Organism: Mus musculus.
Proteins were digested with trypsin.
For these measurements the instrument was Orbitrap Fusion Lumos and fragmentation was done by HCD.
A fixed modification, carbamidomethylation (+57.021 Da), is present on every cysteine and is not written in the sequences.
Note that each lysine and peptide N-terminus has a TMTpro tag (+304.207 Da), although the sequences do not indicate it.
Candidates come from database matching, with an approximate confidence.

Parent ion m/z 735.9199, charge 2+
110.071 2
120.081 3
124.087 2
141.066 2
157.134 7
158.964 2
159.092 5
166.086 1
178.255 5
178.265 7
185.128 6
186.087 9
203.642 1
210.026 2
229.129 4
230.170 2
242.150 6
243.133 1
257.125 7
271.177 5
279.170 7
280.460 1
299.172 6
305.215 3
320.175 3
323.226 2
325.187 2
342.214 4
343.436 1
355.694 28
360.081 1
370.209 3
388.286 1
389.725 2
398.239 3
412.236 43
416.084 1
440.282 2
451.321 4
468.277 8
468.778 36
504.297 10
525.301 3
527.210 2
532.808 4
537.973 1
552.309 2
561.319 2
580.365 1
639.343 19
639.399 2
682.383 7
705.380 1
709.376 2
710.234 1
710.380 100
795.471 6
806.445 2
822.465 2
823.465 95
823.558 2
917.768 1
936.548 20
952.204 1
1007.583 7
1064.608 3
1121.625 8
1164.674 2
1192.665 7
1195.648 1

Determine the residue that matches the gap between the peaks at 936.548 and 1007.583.
The residue matching the gap of 71.035 is alanine (A), residue mass 71.037.

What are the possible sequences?
YGNAILAGGAIF
Confidence: 99%

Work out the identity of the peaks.
120.081 → immonium F
157.134 → int AI-28
166.086 → y1
185.128 → int AI
186.087 → int NA
242.150 → int LAG
257.125 → int AGGA
279.170 → y2
299.172 → int NAI
305.215 → whole tag
440.282 → a1
468.277 → b1
525.301 → b2
639.343 → b3
682.383 → a4
710.380 → b4
795.471 → a5
823.465 → b5
936.548 → b6
1007.583 → b7
1064.608 → b8
1121.625 → b9
1164.674 → a10
1192.665 → b10

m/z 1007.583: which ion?
The signal at m/z 1007.583 is annotated b7: the first 7 residues (YGNAILA), charge 1+.

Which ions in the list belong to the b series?
b1, b2, b3, b4, b5, b6, b7, b8, b9 and b10.